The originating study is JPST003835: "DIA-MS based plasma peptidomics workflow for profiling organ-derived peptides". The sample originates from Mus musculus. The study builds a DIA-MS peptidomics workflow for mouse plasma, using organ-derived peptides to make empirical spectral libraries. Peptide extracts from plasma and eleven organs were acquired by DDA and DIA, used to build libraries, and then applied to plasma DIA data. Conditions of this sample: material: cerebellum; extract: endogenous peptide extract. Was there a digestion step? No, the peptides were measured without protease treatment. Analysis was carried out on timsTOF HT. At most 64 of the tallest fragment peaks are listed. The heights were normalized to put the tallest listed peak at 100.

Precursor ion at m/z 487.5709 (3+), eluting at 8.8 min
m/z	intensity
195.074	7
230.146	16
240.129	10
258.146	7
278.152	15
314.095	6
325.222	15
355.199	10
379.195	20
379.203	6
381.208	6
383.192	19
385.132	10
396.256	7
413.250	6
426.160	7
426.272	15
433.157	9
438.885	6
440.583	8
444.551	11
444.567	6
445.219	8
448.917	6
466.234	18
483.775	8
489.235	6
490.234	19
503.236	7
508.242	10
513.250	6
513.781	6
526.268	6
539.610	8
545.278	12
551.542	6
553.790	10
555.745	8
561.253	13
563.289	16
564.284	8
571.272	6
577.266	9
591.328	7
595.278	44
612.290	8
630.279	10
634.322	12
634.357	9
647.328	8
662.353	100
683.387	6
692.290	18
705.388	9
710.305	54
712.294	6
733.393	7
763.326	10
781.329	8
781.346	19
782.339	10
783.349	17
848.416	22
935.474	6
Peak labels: y2 +KM (278.152); y3 +T (379.203); y4 +E (508.242); y5 +S (595.278); y6 +D (710.305); y7 +A (781.346); y9^2 +PV (489.235); y4-H2O (490.234); y5-H2O (577.266); y6-H2O (692.290); y7-H2O (763.326); b4-H2O (466.234); b5-H2O (563.289); b6-H2O (662.353); b7-H2O (733.393); b8-H2O (848.416); b12-H2O^2 (647.328); internal-EK (258.146); internal-KPV (325.222); internal-PEK (355.199); internal-PVAD (383.192); internal-DSET (433.157)
Interpretation: EPEKPVADSETKM (99%)
Modified residues: none
Chemical formula: C61H101N15O24S
Matched intensity: 55%
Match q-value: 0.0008
Neutral mass: 1459.691 Da
Stretches of unproven order: E1-K4, P5-V6, K12-M13